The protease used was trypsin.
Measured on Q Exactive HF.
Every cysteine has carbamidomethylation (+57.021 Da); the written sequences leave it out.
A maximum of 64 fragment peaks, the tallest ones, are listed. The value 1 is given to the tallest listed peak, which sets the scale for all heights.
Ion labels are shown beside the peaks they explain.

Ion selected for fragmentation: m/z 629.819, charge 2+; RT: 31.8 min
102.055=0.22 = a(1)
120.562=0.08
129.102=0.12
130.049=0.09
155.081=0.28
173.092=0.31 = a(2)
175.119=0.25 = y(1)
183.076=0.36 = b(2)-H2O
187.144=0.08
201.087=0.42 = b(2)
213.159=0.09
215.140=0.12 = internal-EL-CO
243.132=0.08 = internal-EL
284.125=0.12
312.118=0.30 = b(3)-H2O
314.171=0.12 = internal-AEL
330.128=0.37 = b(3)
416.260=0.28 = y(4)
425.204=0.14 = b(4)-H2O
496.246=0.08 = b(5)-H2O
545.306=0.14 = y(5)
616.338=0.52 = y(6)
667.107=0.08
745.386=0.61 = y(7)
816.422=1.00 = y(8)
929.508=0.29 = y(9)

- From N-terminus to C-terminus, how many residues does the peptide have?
  Number of residues: 12.

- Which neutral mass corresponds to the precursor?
  It is 1257.623 Da, since (m/z − 1.00728) × 2 gives that value.

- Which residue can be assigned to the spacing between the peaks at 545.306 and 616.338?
  With a residue mass of 71.037, alanine (A) matches the gap of 71.032.

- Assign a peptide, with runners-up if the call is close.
  EAELAEAEVAAR 99%

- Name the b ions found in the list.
  b2 and b3.

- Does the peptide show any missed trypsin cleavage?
  Zero missed sites.

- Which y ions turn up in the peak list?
  y1, y4, y5, y6, y7, y8 and y9.